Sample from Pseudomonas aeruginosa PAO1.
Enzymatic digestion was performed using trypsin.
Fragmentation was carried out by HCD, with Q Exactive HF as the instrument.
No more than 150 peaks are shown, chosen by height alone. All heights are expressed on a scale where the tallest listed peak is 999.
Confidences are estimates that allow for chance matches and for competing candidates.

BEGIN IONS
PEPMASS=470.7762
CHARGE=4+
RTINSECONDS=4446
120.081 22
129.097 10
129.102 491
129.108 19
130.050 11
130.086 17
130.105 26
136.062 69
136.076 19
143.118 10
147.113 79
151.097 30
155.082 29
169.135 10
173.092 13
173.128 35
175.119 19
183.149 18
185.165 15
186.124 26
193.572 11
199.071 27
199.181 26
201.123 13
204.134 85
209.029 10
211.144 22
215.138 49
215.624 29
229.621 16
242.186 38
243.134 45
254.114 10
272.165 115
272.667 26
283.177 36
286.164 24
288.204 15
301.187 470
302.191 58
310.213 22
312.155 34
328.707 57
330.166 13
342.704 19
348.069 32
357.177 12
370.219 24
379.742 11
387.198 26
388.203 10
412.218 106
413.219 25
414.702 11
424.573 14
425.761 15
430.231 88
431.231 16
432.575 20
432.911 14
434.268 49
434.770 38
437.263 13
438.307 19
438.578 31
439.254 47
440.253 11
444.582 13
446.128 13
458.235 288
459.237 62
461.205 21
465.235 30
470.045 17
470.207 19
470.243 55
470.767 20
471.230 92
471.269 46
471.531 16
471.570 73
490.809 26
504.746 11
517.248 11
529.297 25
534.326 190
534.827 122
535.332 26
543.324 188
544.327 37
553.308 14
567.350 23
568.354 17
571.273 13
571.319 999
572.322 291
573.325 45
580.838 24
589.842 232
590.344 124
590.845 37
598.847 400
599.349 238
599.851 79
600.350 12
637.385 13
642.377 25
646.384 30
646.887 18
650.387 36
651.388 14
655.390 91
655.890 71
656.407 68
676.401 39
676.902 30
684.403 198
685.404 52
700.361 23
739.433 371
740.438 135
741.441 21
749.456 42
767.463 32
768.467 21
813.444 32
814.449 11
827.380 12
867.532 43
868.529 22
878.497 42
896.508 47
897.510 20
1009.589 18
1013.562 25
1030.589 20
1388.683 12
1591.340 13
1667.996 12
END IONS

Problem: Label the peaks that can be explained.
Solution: 147.11 [y1], 204.13 [y2], 301.19 [y3], 151.10 [y3++], 430.23 [y4], 529.30 [y5], 642.38 [y6], 739.43 [y7], 370.22 [y7++], 867.53 [y8], 434.27 [y8++], 490.81 [y9++], 534.33 [y10++], 598.85 [y11++], 655.39 [y12++], 437.26 [y12+++], 387.20 [b3], 458.24 [b4], 229.62 [b4++], 571.32 [b5], 286.16 [b5++], 684.40 [b6], 342.70 [b6++], 813.44 [b7], 1013.56 [b9], 676.40 [b12++], 129.10 [y1-H2O], 130.09 [y1-NH3], 186.12 [y2-H2O], 283.18 [y3-H2O], 412.22 [y4-H2O], 589.84 [y11-H2O++], 646.38 [y12-H2O++], 553.31 [b5-H2O], 543.32 [a5], 656.41 [a6], 155.08 [internal PG], 173.13 [internal SL-CO], 183.15 [internal PL-CO], 201.12 [internal SL], 211.14 [internal PL], 215.14 [internal IE-CO], 242.19 [internal LK], 243.13 [internal IE], 310.21 [internal PLV], 312.16 [internal IES-H2O], 330.17 [internal IES], 438.31 [internal KPLV], 439.25 [internal PLVE], 302.19 [y3 13C], 388.20 [b3 13C], 413.22 [y4-H2O 13C], 431.23 [y4 13C], 434.77 [y8++ 13C], 440.25 [internal PLVE 13C], 459.24 [b4 13C], 534.83 [y10++ 13C], 535.33 [y10++ 13C2], 544.33 [a5 13C], 572.32 [b5 13C], 573.33 [b5 13C2], 590.34 [y11-H2O++ 13C], 590.85 [y11-H2O++ 13C2], 599.35 [y11++ 13C], 599.85 [y11++ 13C2], 600.35 [y11++ 13C3], 646.89 [y12-H2O++ 13C], 655.89 [y12++ 13C], 676.90 [b12++ 13C], 685.40 [b6 13C], 740.44 [y7 13C], 741.44 [y7 13C2], 814.45 [b7 13C], 868.53 [y8 13C]

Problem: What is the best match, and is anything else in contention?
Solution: TREALIESLKPLVEPGK [99%]

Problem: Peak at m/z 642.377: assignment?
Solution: Peak m/z 642.377 -> y6: the last 6 residues (LVEPGK), charge 1+.

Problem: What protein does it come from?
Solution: D-2-hydroxyglutarate dehydrogenase (PA0317, Q9I6H4), residues 2 to 18.

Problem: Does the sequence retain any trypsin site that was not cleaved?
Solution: Yes, 1: after R2.

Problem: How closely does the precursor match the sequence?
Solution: Error -1.2 ppm vs. calculated m/z 470.7767.